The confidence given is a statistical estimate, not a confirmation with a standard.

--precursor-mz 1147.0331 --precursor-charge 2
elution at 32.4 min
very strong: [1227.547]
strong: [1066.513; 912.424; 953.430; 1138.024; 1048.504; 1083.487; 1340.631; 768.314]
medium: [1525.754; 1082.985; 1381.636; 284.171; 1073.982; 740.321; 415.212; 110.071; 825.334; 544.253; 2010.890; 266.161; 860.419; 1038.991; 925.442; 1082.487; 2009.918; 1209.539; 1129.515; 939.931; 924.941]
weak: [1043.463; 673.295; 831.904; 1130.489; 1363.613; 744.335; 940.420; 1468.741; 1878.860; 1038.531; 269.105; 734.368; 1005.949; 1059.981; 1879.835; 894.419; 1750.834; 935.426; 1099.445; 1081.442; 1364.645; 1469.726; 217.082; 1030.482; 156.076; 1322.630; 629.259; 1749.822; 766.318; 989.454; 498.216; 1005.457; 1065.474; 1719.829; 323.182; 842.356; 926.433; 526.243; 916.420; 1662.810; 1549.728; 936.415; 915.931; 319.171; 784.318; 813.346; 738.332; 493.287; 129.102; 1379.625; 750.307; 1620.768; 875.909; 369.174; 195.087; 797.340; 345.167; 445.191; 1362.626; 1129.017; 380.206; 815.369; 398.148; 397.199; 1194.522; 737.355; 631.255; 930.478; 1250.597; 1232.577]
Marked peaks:
- 284.171: y2 +HK
- 415.212: y3 +M
- 544.253: y4 +E
- 673.295: y5 +E
- 744.335: y6 +A
- 815.369: y7 +A
- 912.424: y8 +P
- 1043.463: y9 +M
- 1130.489: y10 +S
- 1227.547: y11 +P
- 1340.631: y12 +L
- 1468.741: y13 +K
- 1525.754: y14 +G
- 1662.810: y15 +H
- 831.904: y15++
- 1719.829: y16 +G
- 860.419: y16++
- 924.941: y17++ +E
- 989.454: y18++ +E
- 1038.991: y19++ +V
- 217.082: b2 +SE
- 445.191: b4 +VE
- 631.255: b6 +EG
- 768.314: b7 +H
- 825.334: b8 +G
- 953.430: b9 +K
- 1066.513: b10 +L
- 1250.597: b12 +PS
- 1381.636: b13 +M
- 1549.728: b15 +PA
- 1620.768: b16 +A
- 1749.822: b17 +E
- 1878.860: b18 +E
- 939.931: b18++
- 2009.918: b19 +M
- 1005.457: b19++
- 1073.982: b20++ +H
- 129.102: y1-H2O
- 266.161: y2-H2O
- 397.199: y3-H2O
- 526.243: y4-H2O
- 894.419: y8-H2O
- 1209.539: y11-H2O
- 1322.630: y12-H2O
- 915.931: y17-H2O++
- 916.420: y17-NH3++
- 1030.482: y19-NH3++
- 750.307: b7-H2O
- 935.426: b9-H2O
- 936.415: b9-NH3
- 1048.504: b10-H2O
- 1232.577: b12-H2O
- 1363.613: b13-H2O
- 1065.474: b20-NH3++
- 740.321: a7
- 797.340: a8
- 925.442: a9
- 1138.024: precursor-H2O++
- 195.087: GH internal
- 269.105: MH internal
- 323.182: HGK internal
- 369.174: PAAE internal
- 380.206: GHGK internal
- 398.148: EMH internal
- 498.216: PAAEE internal
- 629.259: PAAEEM internal
- 110.071: immonium H
- 1750.834: b17 isotope
Top hit: SEVEEGHGKLPSMPAAEEMHK [firm]
Elemental formula: C96H153N27O34S2 | Monoisotopic mass: 2292.0515 Da | Error: +0.1 ppm | Bond coverage: 19 of 20 | Protein: Protein ITPRID2 (ITPRID2, P28290) | Residues: 1192-1212

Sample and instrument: Organism: Homo sapiens. Digestion was done with trypsin. Fragmentation used: HCD.